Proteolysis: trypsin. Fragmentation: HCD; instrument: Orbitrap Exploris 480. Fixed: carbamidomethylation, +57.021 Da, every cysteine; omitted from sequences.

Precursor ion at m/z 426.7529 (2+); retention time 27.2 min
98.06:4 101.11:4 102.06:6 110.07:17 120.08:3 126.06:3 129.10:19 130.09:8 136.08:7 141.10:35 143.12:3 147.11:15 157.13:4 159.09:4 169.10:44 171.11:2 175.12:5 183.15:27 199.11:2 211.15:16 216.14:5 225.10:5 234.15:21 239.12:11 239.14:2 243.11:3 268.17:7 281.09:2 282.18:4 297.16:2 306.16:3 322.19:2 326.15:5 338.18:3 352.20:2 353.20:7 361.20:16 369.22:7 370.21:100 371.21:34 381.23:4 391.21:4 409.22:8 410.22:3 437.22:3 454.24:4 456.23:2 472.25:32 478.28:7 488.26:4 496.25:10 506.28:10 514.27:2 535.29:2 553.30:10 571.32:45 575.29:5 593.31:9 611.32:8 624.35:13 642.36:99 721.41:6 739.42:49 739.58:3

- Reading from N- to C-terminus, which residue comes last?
  K (lysine).

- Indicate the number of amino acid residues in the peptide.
  8 residues in total.

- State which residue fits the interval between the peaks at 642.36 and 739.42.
  The gap comes to 97.06. The residue that fits is proline (P), residue mass 97.05.

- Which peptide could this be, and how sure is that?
  LPAVTHSK, 99%

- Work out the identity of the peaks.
  370.21,y7^2
642.36,y6
739.42,y7
571.32,y5
169.10,int PA
141.10,int PA-28
371.21,y3
472.25,y4
183.15,a2
234.15,y2
129.10,y1-18
110.07,Imm-H
361.20,y7-18^2
211.15,b2
147.11,y1
624.35,y6-18
239.12,int TH
506.28,int PAVTH
593.31,int PAVTHS
130.09,y1-17
409.22,int AVTH
268.17,int PAV
353.20,y3-18
369.22,int PAVT
216.14,y2-18
326.15,int THS
225.10,int HS
454.24,y4-18
282.18,b3
101.11,Imm-K
338.18,int VTH
143.12,int AV-28
171.11,int AV

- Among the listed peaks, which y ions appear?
  y1, y2, y3, y4, y5, y6 and y7.

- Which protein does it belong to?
  Chitinase-like protein EN03 (EN03, Q9GV28), residues 17 to 24 (not unique: other genes encoding it, 2).

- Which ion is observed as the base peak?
  At m/z 370.21 the ion is y7^2, which denotes the last 7 residues (PAVTHSK), charge 2+.

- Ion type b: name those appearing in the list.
  b2 and b3.